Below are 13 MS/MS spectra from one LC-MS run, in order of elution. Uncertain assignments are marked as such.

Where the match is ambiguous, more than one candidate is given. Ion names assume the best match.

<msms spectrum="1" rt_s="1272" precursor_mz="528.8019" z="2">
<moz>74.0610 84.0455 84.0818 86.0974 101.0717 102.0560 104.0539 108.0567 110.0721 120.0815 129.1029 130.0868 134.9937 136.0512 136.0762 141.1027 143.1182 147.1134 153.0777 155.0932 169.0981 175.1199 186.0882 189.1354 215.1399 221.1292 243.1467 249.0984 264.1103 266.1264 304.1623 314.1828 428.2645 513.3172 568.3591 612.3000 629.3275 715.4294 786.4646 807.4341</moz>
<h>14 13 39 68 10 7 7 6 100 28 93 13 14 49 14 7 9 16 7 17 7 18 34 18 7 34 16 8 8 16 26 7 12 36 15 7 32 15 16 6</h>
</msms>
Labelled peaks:
175.1199,y1 +R
568.3591,y5
715.4294,y6 +F
786.4646,y7 +A
120.0815,imm(F)
Peptide: GGGVAFGPK(me)PR, long shot, 20% / GGGVAFGPKPR(me), long shot, 15%
The doubt is over which residue is modified.

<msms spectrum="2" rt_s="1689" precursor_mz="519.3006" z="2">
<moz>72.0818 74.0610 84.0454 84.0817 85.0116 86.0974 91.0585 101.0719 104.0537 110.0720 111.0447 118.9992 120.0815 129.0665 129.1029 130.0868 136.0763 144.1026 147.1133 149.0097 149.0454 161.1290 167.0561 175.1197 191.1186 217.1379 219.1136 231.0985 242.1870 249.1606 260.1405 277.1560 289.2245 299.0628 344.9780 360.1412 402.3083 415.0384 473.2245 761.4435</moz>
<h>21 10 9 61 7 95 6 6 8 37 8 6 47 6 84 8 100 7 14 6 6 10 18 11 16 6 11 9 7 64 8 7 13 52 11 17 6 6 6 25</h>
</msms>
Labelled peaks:
147.1133,y1 +K
289.2245,y2 +K(me)
402.3083,y3 +L
761.4435,y6 +TEE
277.1560,b2 +YI
129.1029,y1-H2O
130.0868,y1-NH3
249.1606,a2
360.1412,int TEE
473.2245,int ITEE
74.0610,imm(T)
84.0454,imm(E-H2O)
84.0817,imm(K-NH3)
86.0974,imm(L/I)
136.0763,imm(Y)
Peptide: YITEELK(me)K, likely, 65%

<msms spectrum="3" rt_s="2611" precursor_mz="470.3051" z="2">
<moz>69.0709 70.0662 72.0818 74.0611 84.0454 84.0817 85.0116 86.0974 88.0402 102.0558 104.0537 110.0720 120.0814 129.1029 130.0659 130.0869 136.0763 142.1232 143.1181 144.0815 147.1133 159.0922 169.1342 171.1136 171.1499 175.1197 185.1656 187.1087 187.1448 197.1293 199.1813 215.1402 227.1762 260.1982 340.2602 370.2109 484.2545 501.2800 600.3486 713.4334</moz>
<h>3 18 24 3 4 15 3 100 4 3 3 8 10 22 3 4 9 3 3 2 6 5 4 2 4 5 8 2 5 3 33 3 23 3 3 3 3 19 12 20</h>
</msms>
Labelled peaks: -
Peptide: no reliable match

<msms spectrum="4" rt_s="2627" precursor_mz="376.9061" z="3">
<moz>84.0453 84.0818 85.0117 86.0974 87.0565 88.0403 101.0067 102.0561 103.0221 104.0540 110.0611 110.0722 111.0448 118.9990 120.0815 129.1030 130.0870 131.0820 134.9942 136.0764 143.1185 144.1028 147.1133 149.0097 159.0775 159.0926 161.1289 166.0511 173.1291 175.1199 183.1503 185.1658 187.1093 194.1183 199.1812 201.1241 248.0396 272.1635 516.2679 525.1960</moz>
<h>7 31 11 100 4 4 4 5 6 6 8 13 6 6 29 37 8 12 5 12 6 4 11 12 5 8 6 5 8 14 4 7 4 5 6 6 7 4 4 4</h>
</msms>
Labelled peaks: -
Peptide: no reliable match

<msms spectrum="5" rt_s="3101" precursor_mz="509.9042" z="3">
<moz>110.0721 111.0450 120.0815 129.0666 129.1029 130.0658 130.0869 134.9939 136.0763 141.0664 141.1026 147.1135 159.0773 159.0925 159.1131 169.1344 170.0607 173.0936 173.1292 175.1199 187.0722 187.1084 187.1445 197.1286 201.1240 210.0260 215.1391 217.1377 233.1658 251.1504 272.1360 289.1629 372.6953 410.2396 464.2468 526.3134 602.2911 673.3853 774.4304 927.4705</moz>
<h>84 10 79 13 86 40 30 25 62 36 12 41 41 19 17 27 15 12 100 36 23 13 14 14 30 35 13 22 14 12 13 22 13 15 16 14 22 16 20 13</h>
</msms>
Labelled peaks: -
Peptide: unassigned

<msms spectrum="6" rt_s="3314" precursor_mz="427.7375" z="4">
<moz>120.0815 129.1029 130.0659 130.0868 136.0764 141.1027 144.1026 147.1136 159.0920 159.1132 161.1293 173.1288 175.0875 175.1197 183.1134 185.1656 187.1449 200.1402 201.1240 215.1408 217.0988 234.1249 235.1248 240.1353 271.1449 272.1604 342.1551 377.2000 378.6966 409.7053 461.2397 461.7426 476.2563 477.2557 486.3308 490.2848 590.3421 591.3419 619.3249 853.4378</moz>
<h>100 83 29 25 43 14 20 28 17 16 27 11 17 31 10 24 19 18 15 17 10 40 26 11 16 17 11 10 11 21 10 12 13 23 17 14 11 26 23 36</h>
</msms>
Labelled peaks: -
Peptide: none found

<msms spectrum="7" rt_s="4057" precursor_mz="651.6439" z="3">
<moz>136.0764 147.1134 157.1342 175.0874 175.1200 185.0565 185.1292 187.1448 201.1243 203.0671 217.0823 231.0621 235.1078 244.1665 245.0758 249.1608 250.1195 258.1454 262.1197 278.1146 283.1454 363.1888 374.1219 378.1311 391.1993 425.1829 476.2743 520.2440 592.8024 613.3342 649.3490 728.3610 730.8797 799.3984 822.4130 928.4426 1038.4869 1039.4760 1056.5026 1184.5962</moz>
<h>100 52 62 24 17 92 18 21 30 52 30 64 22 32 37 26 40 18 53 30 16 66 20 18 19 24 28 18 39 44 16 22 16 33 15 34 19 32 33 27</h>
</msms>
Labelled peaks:
147.1134,y1 +K
363.1888,y3 +SE
476.2743,y4 +I
613.3342,y5 +H
728.3610,y6 +D
799.3984,y7 +A
928.4426,y8 +E
1056.5026,y9 +Q
1184.5962,y10 +K
592.8024,y10 2+
649.3490,y11 2+ +I
730.8797,y12 2+ +Y
231.0621,b2 +DD
378.1311,b3 +F
258.1454,y2-H2O
391.1993,y7-H2O 2+
1038.4869,y9-H2O
1039.4760,y9-NH3
520.2440,y9-NH3 2+
203.0671,a2
201.1243,int IS
217.0823,int SE
250.1195,int NY-CO
262.1197,int FN
278.1146,int NY
425.1829,int FNY
136.0764,imm(Y)
Peptide: DDFNYIKQEADHISEK as its M+1 isotope, near certain, 98%
Order not shown by the fragments: S14-E15

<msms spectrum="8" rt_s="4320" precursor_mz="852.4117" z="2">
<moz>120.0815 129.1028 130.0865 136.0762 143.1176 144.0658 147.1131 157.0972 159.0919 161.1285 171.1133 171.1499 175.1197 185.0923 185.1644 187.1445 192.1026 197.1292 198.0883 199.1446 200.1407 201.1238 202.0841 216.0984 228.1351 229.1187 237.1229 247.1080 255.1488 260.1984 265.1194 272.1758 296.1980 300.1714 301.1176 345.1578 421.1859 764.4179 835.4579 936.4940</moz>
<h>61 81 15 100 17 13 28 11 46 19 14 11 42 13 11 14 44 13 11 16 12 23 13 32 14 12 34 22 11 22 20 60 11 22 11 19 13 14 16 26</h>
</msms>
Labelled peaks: -
Peptide: no reliable match

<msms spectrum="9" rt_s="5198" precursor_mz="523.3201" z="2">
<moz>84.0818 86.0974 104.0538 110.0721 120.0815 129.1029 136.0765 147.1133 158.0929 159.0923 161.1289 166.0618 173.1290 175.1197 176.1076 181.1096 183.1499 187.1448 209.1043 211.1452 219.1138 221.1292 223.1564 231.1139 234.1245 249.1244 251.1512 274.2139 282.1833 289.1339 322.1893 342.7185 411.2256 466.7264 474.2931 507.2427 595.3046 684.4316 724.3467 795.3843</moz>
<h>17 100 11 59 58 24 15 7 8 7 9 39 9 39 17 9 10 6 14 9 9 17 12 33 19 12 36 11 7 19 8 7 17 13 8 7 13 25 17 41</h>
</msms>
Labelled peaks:
147.1133,y1 +K
474.2931,y4 +AE(me)L
684.4316,y6 +PL
342.7185,y6 2+
249.1244,b2 +FT
129.1029,y1-H2O
231.1139,b2-H2O
221.1292,a2
282.1833,int PLA
84.0818,imm(K-NH3)
86.0974,imm(L/I)
120.0815,imm(F)
Peptide: FTLPLAE(me)LK, long shot, 35%

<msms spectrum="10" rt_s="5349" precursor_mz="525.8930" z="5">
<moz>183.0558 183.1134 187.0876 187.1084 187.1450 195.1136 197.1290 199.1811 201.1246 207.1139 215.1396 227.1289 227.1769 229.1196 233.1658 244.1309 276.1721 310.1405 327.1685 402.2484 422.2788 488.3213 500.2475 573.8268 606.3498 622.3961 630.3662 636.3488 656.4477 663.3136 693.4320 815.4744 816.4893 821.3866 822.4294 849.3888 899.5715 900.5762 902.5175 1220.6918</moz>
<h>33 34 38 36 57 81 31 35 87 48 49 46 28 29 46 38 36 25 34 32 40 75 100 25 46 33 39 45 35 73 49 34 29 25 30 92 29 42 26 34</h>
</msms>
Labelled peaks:
422.2788,y3 +FKK
622.3961,y5 +SI
693.4320,y6 +A
1220.6918,y11
500.2475,b4
663.3136,b5 +Y
849.3888,b6 +W
244.1309,int SVG
Peptide: ERVDYWLSVGAKPTETVASIFKK as its M+1 isotope, very likely, 90%
Protein's organism: Kuenenia stuttgartiensis
Order not shown by the fragments: E1-D4, L7-K12, P13-V17, S19-I20, F21-K23

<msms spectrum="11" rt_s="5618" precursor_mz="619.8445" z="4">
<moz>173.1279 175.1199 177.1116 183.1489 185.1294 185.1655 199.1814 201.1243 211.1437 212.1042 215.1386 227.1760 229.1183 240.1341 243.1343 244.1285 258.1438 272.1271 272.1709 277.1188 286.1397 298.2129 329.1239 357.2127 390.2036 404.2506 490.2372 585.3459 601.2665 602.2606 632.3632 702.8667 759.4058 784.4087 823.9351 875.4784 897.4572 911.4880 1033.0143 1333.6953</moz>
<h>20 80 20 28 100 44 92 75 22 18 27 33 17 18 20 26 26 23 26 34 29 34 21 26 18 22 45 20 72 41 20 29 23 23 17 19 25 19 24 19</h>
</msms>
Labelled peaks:
404.2506,y3 +KEK
632.3632,y5 +LD
875.4784,y8 +SGV
1333.6953,y12
702.8667,y13 2+ +A
759.4058,y14 2+ +L
823.9351,y15 2+ +E
897.4572,y16 2+ +F
1033.0143,y19 2+ +GDV
185.1294,b2 +AI
298.2129,b3 +L
258.1438,y2-H2O
357.2127,y6-H2O 2+
244.1285,int SGV
286.1397,int LGD
390.2036,int FEL
Peptide: AILLGDVFELATDKNSGVLDKEK as its M+1 isotope, near certain, 99%
Protein's organism: Kuenenia stuttgartiensis
Order not shown by the fragments: A1-I2, G5-V7, T12-N15, S16-V18, L19-D20, K21-K23

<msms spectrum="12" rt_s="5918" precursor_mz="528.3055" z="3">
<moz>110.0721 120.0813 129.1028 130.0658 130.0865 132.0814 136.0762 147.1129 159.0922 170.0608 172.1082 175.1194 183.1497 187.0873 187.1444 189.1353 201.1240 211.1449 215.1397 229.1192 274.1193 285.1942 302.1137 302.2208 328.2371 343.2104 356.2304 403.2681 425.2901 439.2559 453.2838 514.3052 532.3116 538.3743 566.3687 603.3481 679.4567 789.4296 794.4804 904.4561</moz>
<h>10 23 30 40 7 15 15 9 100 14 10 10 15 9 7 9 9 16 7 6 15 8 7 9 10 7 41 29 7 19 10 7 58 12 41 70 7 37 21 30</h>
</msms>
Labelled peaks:
189.1353,y1 +R(me)
302.2208,y2 +I
403.2681,y3 +T
532.3116,y4 +E
603.3481,y5 +A
789.4296,y6 +W
904.4561,y7 +D
356.2304,b4
453.2838,b5 +P
566.3687,b6 +L
679.4567,b7 +L
794.4804,b8 +D
172.1082,y1-NH3
285.1942,y2-NH3
514.3052,y4-H2O
328.2371,a4
425.2901,a5
538.3743,a6
183.1497,int PL-CO
187.1444,int TI-CO
201.1240,int LD-CO
211.1449,int PL
215.1397,int TI
229.1192,int LD
274.1193,int DW-CO
302.1137,int DW
439.2559,int PLLD
159.0922,imm(W)
Peptide: KAGVPLLDWAETIR(me), very likely, 90%
Precursor mass error: +4.3 ppm
Protein's organism: Kuenenia stuttgartiensis
Order not shown by the fragments: K1-V4

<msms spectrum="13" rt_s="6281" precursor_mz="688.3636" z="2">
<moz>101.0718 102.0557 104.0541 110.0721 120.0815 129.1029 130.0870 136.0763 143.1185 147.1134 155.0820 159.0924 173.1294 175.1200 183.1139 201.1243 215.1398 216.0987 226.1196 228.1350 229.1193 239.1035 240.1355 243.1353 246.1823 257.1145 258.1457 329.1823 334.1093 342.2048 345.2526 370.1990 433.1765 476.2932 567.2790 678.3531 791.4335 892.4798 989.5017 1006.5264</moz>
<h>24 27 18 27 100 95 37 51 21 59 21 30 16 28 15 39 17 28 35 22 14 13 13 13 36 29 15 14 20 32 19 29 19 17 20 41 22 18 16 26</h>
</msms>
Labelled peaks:
147.1134,y1 +K
246.1823,y2 +V
345.2526,y3 +V
476.2932,y4 +M
678.3531,y6 +SD
791.4335,y7 +L
892.4798,y8 +T
1006.5264,y9 +N
257.1145,b2 +(fo)-LD
370.1990,b3 +I
129.1029,y1-H2O
130.0870,y1-NH3
989.5017,y9-NH3
239.1035,b2-H2O
567.2790,b5-H2O
229.1193,a2
342.2048,a3
329.1823,int INT
334.1093,int SDM
433.1765,int SDMV
104.0541,imm(M)
Peptide: (fo)-LDINTLSDMVVK, very likely, 85%
Precursor mass error: +4.5 ppm
Order not shown by the fragments: L1-D2, S7-D8

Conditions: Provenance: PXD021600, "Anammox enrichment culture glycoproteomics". The study's record names Candidatus Kuenenia stuttgartensis and Candidatus Brocadia sapporoensis. Experimental condition: material: enrichment culture biomass. Cleaved with trypsin. Recorded with HCD fragmentation (instrument: Q Exactive).